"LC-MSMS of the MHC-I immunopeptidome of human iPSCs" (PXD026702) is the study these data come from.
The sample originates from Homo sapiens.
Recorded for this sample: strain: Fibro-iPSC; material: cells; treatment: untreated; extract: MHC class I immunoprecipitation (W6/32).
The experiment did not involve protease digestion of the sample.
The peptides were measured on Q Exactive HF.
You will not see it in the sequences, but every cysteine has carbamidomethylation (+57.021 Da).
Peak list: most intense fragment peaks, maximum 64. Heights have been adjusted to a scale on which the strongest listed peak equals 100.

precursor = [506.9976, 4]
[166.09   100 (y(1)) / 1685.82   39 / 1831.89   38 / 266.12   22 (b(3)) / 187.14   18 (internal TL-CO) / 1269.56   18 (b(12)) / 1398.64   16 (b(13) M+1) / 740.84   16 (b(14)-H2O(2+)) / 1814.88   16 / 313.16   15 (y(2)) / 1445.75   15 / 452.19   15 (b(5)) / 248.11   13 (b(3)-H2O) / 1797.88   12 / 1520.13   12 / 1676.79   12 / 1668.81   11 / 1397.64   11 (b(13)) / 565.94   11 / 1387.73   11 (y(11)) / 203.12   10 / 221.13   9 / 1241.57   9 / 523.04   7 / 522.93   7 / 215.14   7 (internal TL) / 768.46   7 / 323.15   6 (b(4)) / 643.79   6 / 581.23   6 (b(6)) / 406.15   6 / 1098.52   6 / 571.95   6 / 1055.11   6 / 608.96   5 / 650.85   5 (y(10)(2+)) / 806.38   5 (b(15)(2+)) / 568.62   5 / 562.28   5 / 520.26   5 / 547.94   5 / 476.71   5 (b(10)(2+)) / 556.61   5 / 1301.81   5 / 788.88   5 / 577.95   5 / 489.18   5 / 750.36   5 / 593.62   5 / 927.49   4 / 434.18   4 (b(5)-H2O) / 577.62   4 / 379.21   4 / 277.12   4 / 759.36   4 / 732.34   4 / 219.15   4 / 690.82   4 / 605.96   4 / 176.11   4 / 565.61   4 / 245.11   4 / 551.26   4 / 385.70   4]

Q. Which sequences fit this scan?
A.
- GAHGEEGSARMWKTLTFF | high